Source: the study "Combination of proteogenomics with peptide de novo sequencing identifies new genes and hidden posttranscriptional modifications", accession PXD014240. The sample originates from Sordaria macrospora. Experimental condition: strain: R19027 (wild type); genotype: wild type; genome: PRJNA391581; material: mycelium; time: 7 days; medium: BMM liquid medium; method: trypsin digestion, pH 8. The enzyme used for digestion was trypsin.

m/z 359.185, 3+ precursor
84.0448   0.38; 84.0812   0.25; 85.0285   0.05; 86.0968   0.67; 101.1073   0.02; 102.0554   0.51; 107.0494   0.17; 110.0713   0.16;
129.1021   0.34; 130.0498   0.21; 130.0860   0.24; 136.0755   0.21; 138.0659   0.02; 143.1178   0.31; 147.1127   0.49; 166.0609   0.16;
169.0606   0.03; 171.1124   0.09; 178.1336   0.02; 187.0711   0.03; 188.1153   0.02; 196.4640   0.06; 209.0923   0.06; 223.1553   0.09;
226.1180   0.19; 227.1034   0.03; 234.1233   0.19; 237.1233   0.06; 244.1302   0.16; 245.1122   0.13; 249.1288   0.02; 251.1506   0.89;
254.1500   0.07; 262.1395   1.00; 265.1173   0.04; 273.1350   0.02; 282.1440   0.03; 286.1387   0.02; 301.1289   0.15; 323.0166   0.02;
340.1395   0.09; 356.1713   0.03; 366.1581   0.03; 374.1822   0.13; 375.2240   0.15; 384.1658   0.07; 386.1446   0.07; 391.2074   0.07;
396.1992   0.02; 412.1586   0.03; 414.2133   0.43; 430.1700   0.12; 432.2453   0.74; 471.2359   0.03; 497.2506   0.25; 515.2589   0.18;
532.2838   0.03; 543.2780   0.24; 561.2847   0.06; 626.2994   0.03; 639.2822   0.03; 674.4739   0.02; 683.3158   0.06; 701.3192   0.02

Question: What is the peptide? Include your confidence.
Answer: LHYTEGIDK
Assignment confidence: confident

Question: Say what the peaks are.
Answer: 262.1395 (y2+) | 251.1506 (b2+) | 432.2453 (y4+) | 86.0968 (imm L/I) | 102.0554 (imm E) | 147.1127 (y1+) | 414.2133 (b3+) | 84.0448 (imm E-H2O) | 129.1021 (y1-H2O+) | 143.1178 (int(GI-CO)) | 497.2506 (b4-H2O+) | 84.0812 (imm K-NH3) | 130.0860 (y1-NH3+) | 543.2780 (y5-H2O+) | 136.0755 (imm Y) | 515.2589 (b4+) | 244.1302 (y2-H2O+) | 110.0713 (imm H) | 375.2240 (y3+) | 301.1289 (int(HY)) | 245.1122 (y2-NH3+) | 171.1124 (int(GI)) | 223.1553 (a2+) | 561.2847 (y5+) | 237.1233 (int(YT-CO)) | 683.3158 (b6-H2O+) | 265.1173 (int(YT)) | 169.0606 (int(EG-H2O)) | 187.0711 (int(EG)) | 101.1073 (imm K) | 286.1387 (int(GID)) | 273.1350 (int(HY-CO)) | 701.3192 (b6+) | 188.1153 (y3++) | 249.1288 (b4-H2O++) | 396.1992 (b3-H2O+)

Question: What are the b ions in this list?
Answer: b2, b3, b4 and b6.

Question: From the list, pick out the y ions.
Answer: y1, y2, y3, y4 and y5.

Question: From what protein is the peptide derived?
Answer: Dehydrogenase FUB6 (SMACR_05844, A0A8S8ZIN7), residues 322 to 330.